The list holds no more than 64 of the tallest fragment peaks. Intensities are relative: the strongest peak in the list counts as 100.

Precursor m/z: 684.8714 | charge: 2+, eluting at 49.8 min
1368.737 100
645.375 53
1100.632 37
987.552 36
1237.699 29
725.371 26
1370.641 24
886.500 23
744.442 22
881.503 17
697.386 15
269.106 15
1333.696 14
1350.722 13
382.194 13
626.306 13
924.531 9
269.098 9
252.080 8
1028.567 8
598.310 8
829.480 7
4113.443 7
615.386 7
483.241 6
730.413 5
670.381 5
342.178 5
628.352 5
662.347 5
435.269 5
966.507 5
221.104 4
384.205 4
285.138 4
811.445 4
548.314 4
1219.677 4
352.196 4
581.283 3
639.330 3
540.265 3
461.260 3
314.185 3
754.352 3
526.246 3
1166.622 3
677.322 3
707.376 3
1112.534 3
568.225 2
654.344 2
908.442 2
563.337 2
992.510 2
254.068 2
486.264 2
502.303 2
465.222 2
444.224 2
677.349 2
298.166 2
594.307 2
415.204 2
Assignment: MHLTGVDLVVER
Est. probability: 0.99
Close rivals: none found
Modifications: none; Calculated mass: 1367.7231 Da; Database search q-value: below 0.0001
Peaks accounted for:
mz,ion
269.106,b2+
382.194,b3+
465.222,b4-H2O+
483.241,b4+
502.303,y4+
540.265,b5+
615.386,y5+
639.330,b6+
730.413,y6+
754.352,b7+
829.480,y7+
886.500,y8+
966.507,b9+
987.552,y9+
1100.632,y10+
1219.677,y11-H2O+
1237.699,y11+
1368.737,p+

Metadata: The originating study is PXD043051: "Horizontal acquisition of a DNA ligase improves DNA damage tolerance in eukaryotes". This sample is of Adineta vaga origin. Sample details: material: whole animal soluble protein extract. The protein sample was treated with trypsin for digestion. Tandem mass spectra were obtained on timsTOF Pro.